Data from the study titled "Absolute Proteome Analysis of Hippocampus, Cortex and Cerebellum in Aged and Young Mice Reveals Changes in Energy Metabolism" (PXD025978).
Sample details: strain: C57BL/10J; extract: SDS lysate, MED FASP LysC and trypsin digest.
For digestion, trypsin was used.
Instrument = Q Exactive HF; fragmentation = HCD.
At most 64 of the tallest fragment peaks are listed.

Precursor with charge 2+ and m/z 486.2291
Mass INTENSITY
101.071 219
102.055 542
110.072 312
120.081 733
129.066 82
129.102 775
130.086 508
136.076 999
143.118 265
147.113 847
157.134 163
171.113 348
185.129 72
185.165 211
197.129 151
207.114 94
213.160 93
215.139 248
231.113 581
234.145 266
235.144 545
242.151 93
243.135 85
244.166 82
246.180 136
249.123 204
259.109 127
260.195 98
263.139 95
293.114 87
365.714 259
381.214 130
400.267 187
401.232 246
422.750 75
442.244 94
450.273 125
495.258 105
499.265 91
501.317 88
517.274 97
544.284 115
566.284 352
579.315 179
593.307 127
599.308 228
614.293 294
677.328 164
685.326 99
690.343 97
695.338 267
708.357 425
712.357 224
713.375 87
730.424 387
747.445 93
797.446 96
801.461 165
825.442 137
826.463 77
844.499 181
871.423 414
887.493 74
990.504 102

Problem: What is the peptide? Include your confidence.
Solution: EFEANFSK
Reliability: very strong, 99%

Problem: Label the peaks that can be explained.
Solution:
mz,ion
147.113,y1
234.145,y2
381.214,y3
495.258,y4
695.338,y6
129.102,y1-H2O
130.086,y1-NH3
677.328,y6-H2O
259.109,b2-H2O
102.055,a1
249.123,a2
120.081,Imm-F

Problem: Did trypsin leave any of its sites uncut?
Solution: None were missed.

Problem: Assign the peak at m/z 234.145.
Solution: You are looking at y2 at m/z 234.145, which corresponds to the last 2 residues (SK), charge 1+.